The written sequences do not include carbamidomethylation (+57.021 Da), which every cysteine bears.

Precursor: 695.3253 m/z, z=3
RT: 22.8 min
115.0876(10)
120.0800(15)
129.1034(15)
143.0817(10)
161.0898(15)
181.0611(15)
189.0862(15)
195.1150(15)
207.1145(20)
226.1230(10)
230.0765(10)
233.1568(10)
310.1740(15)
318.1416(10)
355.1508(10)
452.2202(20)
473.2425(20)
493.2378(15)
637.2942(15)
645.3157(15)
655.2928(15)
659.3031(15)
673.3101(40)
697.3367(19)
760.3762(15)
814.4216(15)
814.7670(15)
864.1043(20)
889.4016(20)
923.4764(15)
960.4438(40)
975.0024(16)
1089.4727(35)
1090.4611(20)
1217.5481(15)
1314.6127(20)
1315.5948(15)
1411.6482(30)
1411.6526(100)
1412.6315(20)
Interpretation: TSAGNELPPQEAETWYYK
Assignment confidence: high
Chemical formula: C94H134N22O32
Error: +0.3 ppm
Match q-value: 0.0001
Measured neutral mass: 2082.954 Da
Residues the ladder does not order: T1-S2, A3-L7, T14-W15, Y17-K18
Fragment ions:
115.0876(10) none
120.0800(15) none
129.1034(15) y1-H2O
143.0817(10) none
161.0898(15) a2
181.0611(15) none
189.0862(15) b2
195.1150(15) none
207.1145(20) none
226.1230(10) none
230.0765(10) none
233.1568(10) none
310.1740(15) y2
318.1416(10) none
355.1508(10) none
452.2202(20) none
473.2425(20) y3
493.2378(15) none
637.2942(15) none
645.3157(15) a7
655.2928(15) b7-H2O
659.3031(15) none
673.3101(40) b7
697.3367(19) y11-H2O(2+)
760.3762(15) y5
814.4216(15) none
814.7670(15) none
864.1043(20) none
889.4016(20) y6
923.4764(15) none
960.4438(40) y7
975.0024(16) none
1089.4727(35) y8
1090.4611(20) none
1217.5481(15) y9
1314.6127(20) y10
1315.5948(15) none
1411.6482(30) none
1411.6526(100) y11
1412.6315(20) none

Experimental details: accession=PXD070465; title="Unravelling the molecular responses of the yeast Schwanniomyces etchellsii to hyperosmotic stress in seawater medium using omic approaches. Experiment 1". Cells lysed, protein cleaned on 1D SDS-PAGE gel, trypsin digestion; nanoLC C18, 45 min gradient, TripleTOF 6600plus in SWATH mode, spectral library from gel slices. Experimental condition: organism: Schwanniomyces etchellsii; strain: CECT 11406; material: yeast cells. Cleavage enzyme: trypsin. Measured on TripleTOF 6600+.